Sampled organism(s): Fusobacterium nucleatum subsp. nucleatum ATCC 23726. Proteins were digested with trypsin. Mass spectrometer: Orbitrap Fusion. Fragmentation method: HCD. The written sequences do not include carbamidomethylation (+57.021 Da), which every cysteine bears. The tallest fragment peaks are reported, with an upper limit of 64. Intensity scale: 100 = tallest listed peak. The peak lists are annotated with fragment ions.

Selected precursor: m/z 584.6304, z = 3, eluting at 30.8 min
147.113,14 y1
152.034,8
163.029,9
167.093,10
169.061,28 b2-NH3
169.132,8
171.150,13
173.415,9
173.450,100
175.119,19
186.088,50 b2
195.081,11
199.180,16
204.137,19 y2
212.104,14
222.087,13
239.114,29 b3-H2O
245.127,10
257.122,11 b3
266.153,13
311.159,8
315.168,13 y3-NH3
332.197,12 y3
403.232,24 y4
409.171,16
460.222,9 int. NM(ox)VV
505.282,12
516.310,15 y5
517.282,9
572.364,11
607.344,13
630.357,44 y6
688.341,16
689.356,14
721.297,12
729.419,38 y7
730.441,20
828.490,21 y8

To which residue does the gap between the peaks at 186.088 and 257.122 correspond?
The gap amounts to 71.034; the matching residue is alanine (A) at residue mass 71.037.

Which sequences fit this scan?
GQASATFNM(ox)VVNLAQGK [firm, 99%]

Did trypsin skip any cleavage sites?
Missed cleavages: none.

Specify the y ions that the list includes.
y1, y2, y3, y4, y5, y6, y7 and y8.

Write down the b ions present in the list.
b2 and b3.

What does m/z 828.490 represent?
m/z 828.490: y8, the last 8 residues (VVNLAQGK), charge 1+.